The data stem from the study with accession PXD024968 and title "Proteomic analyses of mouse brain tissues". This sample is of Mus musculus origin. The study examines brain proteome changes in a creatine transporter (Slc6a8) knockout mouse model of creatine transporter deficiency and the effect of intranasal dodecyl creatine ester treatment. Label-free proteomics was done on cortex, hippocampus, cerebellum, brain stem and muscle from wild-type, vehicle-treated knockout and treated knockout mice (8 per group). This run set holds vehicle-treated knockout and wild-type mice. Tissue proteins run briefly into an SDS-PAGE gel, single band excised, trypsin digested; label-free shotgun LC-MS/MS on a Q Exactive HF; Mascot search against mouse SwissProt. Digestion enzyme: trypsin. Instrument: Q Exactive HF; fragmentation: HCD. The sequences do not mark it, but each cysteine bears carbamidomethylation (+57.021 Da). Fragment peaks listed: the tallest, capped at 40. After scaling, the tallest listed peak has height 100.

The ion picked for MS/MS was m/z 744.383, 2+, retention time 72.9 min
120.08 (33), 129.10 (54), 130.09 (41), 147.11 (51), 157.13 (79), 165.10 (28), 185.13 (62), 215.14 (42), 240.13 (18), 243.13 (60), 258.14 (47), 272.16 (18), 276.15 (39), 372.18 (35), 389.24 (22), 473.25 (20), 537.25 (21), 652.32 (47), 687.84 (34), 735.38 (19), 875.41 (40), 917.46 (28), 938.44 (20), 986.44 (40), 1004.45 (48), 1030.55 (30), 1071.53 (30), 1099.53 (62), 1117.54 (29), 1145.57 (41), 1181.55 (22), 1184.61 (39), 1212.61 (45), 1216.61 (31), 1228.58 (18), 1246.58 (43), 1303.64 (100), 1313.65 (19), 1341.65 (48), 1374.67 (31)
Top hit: LASADIETYLLEK plus a sodium ion in place of a proton (+21.982 Da), site not determined
How sure: 90%
Alternative assignments: nothing close
Observed mass: 1486.751 Da
What each peak is: 129.10 y1-H2O; 130.09 y1-NH3; 147.11 y1; 157.13 a2; 185.13 b2; 215.14 int. LE-CO; 243.13 int. LE; 258.14 y2-H2O; 272.16 b3; 276.15 y2; 389.24 y3; 652.32 y11^2+; 687.84 y12^2+; 735.38 p-H2O^2+; 917.46 y7; 986.44 b9; 1030.55 y8; 1071.53 a10; 1099.53 b10; 1145.57 y9; 1184.61 a11; 1212.61 b11; 1216.61 y10; 1303.64 y11; 1341.65 b12; 1374.67 y12